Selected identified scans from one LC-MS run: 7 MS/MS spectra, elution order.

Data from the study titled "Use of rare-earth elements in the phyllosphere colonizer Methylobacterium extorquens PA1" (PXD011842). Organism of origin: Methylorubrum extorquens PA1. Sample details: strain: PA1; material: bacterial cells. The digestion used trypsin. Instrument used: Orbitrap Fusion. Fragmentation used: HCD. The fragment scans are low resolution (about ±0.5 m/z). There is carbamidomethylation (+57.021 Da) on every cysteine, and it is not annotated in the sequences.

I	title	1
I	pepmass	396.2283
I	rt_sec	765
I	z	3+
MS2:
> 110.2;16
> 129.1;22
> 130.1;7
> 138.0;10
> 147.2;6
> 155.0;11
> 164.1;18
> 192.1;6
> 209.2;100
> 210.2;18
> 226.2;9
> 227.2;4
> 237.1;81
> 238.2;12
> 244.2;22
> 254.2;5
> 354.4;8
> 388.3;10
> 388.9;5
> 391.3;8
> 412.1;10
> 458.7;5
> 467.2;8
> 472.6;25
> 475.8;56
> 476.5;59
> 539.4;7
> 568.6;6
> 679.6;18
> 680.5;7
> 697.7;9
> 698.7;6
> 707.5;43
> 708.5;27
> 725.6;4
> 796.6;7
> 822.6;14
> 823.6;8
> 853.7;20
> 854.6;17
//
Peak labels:
147.2	y(1) +K
244.2	y(2) +P
412.1	y(4) +PA
568.6	y(5) +R
796.6	y(7) +VE
853.7	y(8) +G
475.8	y(9)²⁺ +P
237.1	b(2) +HV
391.3	b(4) +PG
388.3	b(7)²⁺ +VER
472.6	b(9)²⁺ +PA
129.1	y(1)-H2O
226.2	y(2)-H2O
209.2	a(2)
Matches:
1) HVPGVERPAPK [secure]
Precursor mass error: +1.0 ppm
Bonds covered: 7 of 10
Residues the ladder does not order: H1-V2, V5-E6, P8-A9

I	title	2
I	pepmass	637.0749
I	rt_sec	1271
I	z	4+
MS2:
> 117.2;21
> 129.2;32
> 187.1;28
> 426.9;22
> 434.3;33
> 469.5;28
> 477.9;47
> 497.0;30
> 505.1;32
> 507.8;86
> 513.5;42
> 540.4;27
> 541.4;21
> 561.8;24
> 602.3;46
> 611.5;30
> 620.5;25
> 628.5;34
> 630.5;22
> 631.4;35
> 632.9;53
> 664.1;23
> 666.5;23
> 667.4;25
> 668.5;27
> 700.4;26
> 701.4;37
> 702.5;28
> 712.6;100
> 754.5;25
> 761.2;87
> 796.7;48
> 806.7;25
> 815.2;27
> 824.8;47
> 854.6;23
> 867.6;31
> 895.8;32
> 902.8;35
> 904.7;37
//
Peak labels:
867.6	y(8)
434.3	y(8)²⁺
664.1	y(12)²⁺
712.6	y(13)²⁺ +P
761.2	y(14)²⁺ +P
507.8	y(14)³⁺
796.7	y(15)²⁺ +A
902.8	y(17)²⁺ +PD
602.3	y(17)³⁺
806.7	y(22)³⁺
628.5	b(5)
477.9	b(8)²⁺ +NPD
513.5	b(9)²⁺ +A
561.8	b(10)²⁺ +P
129.2	y(1)-H2O
632.9	precursor-H2O⁴⁺
Matches:
1) KGWQKNPDAPPPKPHPMGYQSGK [probable]
Precursor mass error: +0.4 ppm
Bonds covered: 8 of 22
Residues the ladder does not order: G2-K5, P7-D8, P12-H15, P16-K23

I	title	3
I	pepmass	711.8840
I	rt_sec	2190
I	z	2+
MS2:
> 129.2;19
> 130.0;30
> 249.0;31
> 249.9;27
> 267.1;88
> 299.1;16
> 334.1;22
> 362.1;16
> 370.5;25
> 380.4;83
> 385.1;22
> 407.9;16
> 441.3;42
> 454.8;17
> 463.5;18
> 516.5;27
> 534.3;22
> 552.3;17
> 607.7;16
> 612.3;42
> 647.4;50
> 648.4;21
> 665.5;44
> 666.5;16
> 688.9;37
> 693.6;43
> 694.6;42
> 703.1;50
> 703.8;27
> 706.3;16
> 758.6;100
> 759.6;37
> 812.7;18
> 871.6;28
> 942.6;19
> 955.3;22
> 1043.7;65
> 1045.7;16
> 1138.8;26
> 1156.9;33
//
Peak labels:
758.6	y(7)
871.6	y(8) +I
942.6	y(9) +A
1043.7	y(10) +T
1156.9	y(11) +L
267.1	b(2) +EH
380.4	b(3) +L
552.3	b(5) +TA
665.5	b(6) +I
129.2	y(1)-H2O
516.5	y(5)-NH3
1138.8	y(11)-H2O
362.1	b(3)-H2O
463.5	b(4)-H2O
534.3	b(5)-H2O
647.4	y(12)²⁺ or b(6)-H2O
703.1	precursor-H2O²⁺
666.5	b(6)+i
759.6	y(7)+i
Matches:
1) EHLTAIPQTDAVK [secure]
Precursor mass error: +1.4 ppm
Bonds covered: 5 of 12
Residues the ladder does not order: E1-H2, P7-K13

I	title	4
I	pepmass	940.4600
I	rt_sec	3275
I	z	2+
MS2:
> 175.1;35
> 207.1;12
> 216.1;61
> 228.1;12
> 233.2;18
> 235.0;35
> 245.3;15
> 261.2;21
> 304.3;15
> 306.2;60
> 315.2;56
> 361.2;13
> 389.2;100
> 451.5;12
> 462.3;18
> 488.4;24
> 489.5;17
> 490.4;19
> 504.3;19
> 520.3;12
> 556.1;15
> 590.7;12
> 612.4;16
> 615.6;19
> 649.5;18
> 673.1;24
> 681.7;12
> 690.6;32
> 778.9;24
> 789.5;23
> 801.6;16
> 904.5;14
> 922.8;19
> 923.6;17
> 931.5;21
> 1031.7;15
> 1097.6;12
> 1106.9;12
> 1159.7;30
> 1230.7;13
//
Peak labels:
175.1	y(1) +R
389.2	y(3) +TI
488.4	y(4) +V
801.6	y(7) +QNA
1159.7	y(10) +EDN
1230.7	y(11) +A
216.1	b(2) +SQ
315.2	b(3) +V
462.3	b(4) +F
931.5	precursor-H2O²⁺
Matches:
1) SQVFSTAEDNQNAVTIR [secure]
Precursor mass error: -0.9 ppm
Bonds covered: 9 of 16
Residues the ladder does not order: S1-Q2, S5-T6, E8-N10, Q11-A13, T15-I16

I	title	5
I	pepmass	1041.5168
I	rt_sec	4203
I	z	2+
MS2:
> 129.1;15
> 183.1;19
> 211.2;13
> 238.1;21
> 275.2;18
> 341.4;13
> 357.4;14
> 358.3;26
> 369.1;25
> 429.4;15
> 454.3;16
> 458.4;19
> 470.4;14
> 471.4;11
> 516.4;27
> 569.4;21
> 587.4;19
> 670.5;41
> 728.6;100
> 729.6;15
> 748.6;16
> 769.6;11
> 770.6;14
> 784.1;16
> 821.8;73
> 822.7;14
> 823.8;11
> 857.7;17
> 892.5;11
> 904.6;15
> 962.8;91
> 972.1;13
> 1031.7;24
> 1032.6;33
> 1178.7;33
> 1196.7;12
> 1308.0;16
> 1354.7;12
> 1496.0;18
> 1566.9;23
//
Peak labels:
275.2	y(2) +KK
728.6	y(6)
1031.7	y(9) +STD
1178.7	y(10) +F
1308.0	y(11) +E
1496.0	y(13) +GM
748.6	y(13)²⁺
1566.9	y(14) +A
784.1	y(14)²⁺
857.7	y(15)²⁺ +F
962.8	y(17)²⁺ +PL
369.1	b(4)
516.4	b(5) +F
587.4	b(6) +A
904.6	b(9) +GME
1354.7	b(13)
129.1	y(1)-H2O
357.4	y(3)-NH3
238.1	b(3)-H2O
569.4	b(6)-H2O
341.4	a(4)
1032.6	precursor-H2O²⁺
729.6	y(6)+i
Matches:
1) ASPLFAGMEFSTDPEQVKK [secure]
Precursor mass error: +2.5 ppm
Bonds covered: 9 of 18
Residues the ladder does not order: A1-S2, P3-L4, G7-M8, S11-D13, P14-V17

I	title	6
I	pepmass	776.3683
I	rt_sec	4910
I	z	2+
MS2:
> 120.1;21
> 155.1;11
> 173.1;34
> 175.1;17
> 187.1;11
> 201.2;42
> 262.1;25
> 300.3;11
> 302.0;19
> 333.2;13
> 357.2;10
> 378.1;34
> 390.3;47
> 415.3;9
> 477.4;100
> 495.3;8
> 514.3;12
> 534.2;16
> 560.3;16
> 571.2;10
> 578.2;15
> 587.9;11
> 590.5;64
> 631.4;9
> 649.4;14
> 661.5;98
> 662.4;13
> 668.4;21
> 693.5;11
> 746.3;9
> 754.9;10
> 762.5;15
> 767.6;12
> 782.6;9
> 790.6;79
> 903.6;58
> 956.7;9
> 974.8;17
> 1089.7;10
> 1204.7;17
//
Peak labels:
175.1	y(1) +R
262.1	y(2) +S
333.2	y(3) +A
390.3	y(4) +G
477.4	y(5) +S
590.5	y(6) +L
661.5	y(7) +A
790.6	y(8) +E
903.6	y(9) +L
974.8	y(10) +A
1089.7	y(11) +D
1204.7	y(12) +D
201.2	b(2) +AE
578.2	b(5) +FDD
649.4	b(6) +A
762.5	b(7) +L
956.7	y(10)-H2O
560.3	b(5)-H2O
631.4	b(6)-H2O
173.1	a(2)
767.6	precursor-H2O²⁺
120.1	F immonium
662.4	y(7)+i
Matches:
1) AEFDDALEALSGASR [secure]
Precursor mass error: +0.5 ppm
Bonds covered: 13 of 14
Residues the ladder does not order: A1-E2

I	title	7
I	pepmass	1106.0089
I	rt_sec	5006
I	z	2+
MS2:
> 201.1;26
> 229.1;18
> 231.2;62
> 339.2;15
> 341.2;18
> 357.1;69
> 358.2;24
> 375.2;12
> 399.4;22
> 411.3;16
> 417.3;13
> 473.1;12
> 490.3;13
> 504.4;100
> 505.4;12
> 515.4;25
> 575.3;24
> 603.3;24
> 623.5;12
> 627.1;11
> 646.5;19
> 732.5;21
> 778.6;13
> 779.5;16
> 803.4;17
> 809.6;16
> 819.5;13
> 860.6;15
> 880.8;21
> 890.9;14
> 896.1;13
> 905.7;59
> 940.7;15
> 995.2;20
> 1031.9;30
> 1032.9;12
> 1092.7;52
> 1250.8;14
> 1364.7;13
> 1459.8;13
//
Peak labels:
231.2	y(2) +PD
515.4	y(4) +RQ
646.5	y(5) +M
1092.7	y(9)
1250.8	y(11) +GT
229.1	b(2) +DI
357.1	b(3) +Q
504.4	b(4) +F
603.3	b(5) +V
732.5	b(6) +E
803.4	b(7) +A
860.6	b(8) +G
341.2	y(3)-H2O
339.2	b(3)-H2O
201.1	a(2)
575.3	a(5)
358.2	b(3)+i
505.4	b(4)+i
Matches:
1) DIQFVEAGTGTPDSFMRQPD [secure]
Precursor mass error: +3.7 ppm
Bonds covered: 12 of 19
Residues the ladder does not order: D1-I2, G10-T11, P12-F15, R17-Q18, P19-D20